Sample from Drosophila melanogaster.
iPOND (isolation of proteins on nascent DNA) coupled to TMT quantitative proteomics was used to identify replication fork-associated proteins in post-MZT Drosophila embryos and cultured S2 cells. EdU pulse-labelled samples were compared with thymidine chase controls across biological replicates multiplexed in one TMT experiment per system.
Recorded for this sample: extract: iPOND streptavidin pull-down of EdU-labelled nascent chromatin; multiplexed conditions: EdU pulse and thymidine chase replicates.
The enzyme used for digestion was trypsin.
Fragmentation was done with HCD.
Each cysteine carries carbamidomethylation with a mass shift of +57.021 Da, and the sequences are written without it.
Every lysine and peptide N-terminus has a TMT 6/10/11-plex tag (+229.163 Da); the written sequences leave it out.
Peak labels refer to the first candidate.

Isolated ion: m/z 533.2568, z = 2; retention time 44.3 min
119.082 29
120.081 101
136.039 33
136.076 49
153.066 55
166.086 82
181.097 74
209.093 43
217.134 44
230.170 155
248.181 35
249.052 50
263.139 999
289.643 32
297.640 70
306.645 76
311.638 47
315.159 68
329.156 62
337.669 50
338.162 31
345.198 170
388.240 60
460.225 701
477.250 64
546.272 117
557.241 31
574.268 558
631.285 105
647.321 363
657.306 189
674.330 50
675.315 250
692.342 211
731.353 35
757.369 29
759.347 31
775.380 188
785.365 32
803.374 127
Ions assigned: 120.081 (imm. F), 166.086 (y1), 230.170 (intact tag), 263.139 (y2), 345.198 (b1), 460.225 (b2), 546.272 (a3), 557.241 (b3-NH3), 574.268 (b3), 647.321 (a4), 657.306 (b4-H2O), 675.315 (b4), 775.380 (a5), 785.365 (b5-H2O), 803.374 (b5)
Peptide: DDNTQPF
Chance of being right: 99%
Elemental formula: C43[13C]4H69N10[15N]O17
Precursor error: +1.2 ppm
Matched intensity: 74%
Bond coverage: 6 of 6
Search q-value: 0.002
Neutral mass: 1064.499 Da
Residues the ladder does not order: none